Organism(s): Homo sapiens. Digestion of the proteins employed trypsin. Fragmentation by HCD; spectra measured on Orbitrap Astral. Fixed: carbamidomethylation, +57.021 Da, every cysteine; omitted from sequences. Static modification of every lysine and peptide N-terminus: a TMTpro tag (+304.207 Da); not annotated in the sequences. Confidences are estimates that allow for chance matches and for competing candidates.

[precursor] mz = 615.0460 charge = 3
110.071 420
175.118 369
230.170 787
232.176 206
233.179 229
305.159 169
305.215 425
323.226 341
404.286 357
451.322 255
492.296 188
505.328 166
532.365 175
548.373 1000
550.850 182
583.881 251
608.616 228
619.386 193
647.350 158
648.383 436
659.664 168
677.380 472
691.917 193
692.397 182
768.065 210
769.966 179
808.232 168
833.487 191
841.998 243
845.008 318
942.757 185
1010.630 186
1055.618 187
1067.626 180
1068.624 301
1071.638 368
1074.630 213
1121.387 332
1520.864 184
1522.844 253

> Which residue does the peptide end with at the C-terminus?
K (lysine).

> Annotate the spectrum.
  451.32 y1 +K
  548.37 y2 +P
  583.88 y4 2+ +KW
  691.92 y6 2+ +TD
  404.29 b1 +V
  677.38 b4 +GTD
  648.38 b6 2+ +KW
  305.22 tag ion

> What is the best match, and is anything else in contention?
  VGTDKWPK [0.99]

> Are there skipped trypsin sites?
1 in total, after K5.